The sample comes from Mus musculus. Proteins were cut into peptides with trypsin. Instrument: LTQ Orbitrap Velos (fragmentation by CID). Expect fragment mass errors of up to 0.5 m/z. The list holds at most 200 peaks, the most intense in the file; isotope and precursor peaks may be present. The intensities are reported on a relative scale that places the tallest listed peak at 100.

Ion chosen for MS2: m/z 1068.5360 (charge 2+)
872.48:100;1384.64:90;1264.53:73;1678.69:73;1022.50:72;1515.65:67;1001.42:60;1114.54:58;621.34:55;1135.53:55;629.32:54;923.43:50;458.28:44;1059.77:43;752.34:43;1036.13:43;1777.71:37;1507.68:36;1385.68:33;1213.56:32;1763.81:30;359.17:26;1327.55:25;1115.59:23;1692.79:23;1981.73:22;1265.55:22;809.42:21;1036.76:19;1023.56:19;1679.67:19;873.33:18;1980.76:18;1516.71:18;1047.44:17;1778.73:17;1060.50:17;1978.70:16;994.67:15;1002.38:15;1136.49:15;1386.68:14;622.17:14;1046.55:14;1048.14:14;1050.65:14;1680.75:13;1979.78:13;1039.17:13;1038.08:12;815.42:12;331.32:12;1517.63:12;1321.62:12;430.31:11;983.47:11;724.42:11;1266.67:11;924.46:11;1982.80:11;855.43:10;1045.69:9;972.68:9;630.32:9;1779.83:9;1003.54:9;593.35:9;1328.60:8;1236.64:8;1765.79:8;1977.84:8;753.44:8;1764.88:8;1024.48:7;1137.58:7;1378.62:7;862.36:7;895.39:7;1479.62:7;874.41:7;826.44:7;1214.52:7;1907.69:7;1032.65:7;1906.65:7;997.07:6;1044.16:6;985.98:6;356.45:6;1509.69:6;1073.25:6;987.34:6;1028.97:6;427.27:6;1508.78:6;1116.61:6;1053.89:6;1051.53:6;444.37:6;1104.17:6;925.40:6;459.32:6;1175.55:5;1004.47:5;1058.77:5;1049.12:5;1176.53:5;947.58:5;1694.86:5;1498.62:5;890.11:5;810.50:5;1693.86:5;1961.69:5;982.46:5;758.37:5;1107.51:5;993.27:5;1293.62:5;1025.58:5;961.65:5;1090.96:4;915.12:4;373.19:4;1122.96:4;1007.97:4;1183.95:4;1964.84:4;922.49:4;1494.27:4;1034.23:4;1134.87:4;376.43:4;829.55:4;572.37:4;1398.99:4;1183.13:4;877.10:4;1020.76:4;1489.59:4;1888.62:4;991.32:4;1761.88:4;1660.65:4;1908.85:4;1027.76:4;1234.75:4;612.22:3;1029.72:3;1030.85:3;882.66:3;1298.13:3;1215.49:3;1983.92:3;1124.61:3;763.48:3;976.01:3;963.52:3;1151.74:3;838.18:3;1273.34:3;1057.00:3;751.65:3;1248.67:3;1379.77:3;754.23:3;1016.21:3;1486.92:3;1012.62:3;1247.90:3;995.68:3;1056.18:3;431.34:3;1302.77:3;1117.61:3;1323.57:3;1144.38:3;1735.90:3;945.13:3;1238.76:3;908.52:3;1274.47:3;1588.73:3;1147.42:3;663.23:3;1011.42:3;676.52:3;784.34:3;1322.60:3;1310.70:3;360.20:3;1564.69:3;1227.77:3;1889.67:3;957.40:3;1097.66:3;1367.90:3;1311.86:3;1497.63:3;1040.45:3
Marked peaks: 373.19 = y3 +PTR, 572.37 = y5 +QA, 629.32 = y6 +G, 758.37 = y7 +E, 815.42 = y8 +G, 872.48 = y9 +G, 1001.42 = y10 +Q[Deamidated], 1114.54 = y11 +I, 1213.56 = y12 +V, 1327.55 = y13 +N, 1384.64 = y14 +G, 1515.65 = y15 +M, 1678.69 = y16 +Y, 1777.71 = y17 +V, 359.17 = b1 +[TMT6plex]-E, 458.28 = b2 +V, 621.34 = b3 +Y, 752.34 = b4 +M, 809.42 = b5 +G, 923.43 = b6 +N, 1022.50 = b7 +V, 1135.53 = b8 +I, 1264.53 = b9 +Q[Deamidated], 1321.62 = b10 +G, 1378.62 = b11 +G, 1507.68 = b12 +E, 1564.69 = b13 +G, 1692.79 = b14 +Q, 1763.81 = b15 +A, 855.43 = y9-NH3, 983.47 = y10-H2O, 1497.63 = y15-H2O, 1498.62 = y15-NH3, 1489.59 = b12-H2O, 331.32 = a1, 430.31 = a2, 593.35 = a3, 724.42 = a4, 895.39 = a6, 1107.51 = a8, 1236.64 = a9, 1059.77 = precursor-H2O++, 360.20 = b1 13C, 459.32 = b2 13C, 622.17 = b3 13C, 630.32 = y6 13C, 753.44 = b4 13C, 810.50 = b5 13C, 873.33 = y9 13C, 924.46 = b6 13C, 1002.38 = y10 13C, 1023.56 = b7 13C, 1115.59 = y11 13C, 1136.49 = b8 13C, 1214.52 = y12 13C, 1265.55 = b9 13C, 1322.60 = b10 13C, 1328.60 = y13 13C, 1379.77 = b11 13C, 1385.68 = y14 13C, 1508.78 = b12 13C, 1516.71 = y15 13C, 1679.67 = y16 13C, 1693.86 = b14 13C, 1764.88 = b15 13C, 1778.73 = y17 13C
Top hit: [TMT6plex]-EVYMGNVIQ[Deamidated]GGEGQAPTR 0.99
Modified residues: a TMT 6/10/11-plex tag on the N-terminus and deamidation on Q9
Bonds covered: 15 of 17
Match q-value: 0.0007
Protein: Acetyl-CoA acetyltransferase, mitochondrial (Acat1, Q8QZT1)
Species: Mus musculus
Observed mass: 2135.057 Da
Residues whose order the peaks leave open: P16-R18